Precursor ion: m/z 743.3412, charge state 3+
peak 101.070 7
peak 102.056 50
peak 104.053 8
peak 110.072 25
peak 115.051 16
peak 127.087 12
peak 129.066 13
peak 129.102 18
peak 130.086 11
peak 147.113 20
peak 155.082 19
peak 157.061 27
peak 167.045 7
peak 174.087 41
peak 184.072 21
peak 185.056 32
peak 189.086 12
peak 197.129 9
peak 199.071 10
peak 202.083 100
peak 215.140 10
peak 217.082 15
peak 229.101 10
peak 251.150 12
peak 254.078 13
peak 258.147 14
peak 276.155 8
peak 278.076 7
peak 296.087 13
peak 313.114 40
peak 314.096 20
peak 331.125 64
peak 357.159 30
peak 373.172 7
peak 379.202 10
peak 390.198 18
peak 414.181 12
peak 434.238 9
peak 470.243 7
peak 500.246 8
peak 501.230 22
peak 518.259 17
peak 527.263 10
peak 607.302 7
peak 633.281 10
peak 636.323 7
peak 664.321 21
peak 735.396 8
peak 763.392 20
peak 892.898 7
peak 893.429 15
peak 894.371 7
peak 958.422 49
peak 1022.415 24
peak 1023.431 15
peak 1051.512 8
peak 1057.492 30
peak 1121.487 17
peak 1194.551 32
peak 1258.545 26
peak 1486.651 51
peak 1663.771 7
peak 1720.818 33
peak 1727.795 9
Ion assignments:
y1+: 147.113
y2+: 276.155
y3+: 390.198
y4+: 518.259
y5+: 633.281
y7+: 894.371
y9+: 1022.415
y10+: 1121.487
y11+: 1258.545
y15+: 1727.795
y16++: 892.898
y19++: 1057.492
b2+: 202.083
b3+: 331.125
b5+: 501.230
y1-H2O+: 129.102
y1-NH3+: 130.086
y2-H2O+: 258.147
y3-NH3+: 373.172
y4-H2O+: 500.246
y9-CH4SO+: 958.422
y11-CH4SO+: 1194.551
b2-H2O+: 184.072
b2-NH3+: 185.056
b3-H2O+: 313.114
b3-NH3+: 314.096
a2+: 174.087
int. GP-CO: 127.087
int. GA: 129.066
int. GP: 155.082
int. SE-CO: 189.086
int. SE-H2O: 199.071
int. SE: 217.082
int. PM: 229.101
int. LH: 251.150
int. PMQ: 357.159
int. GPMQ: 414.181
int. PMQL: 470.243
int. PMQLH: 607.302
Imm-Q: 101.070
Imm-E: 102.056
Imm-M: 104.053
Imm-H: 110.072
Ranked matches:
* NSELGPMQLHVGANM[Oxidation]DQNEK (near certain, 99%)
Modifications: oxidation on M15 | Elemental formula: C90H146N28O34S2 | Theoretical neutral mass: 2226.9998 Da | Matched intensity: 74% | Cleavages seen: 14 of 19 | Protein match: Flagellin (flaB, A0A0B7GXE1) | Location: 143-162 | Observed mass: 2227.002 Da

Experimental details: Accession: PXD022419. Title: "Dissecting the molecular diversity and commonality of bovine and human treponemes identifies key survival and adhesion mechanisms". Conditions of this sample: material: cell pellet. Proteins were subjected to digestion with trypsin. Instrument for these spectra: Q Exactive.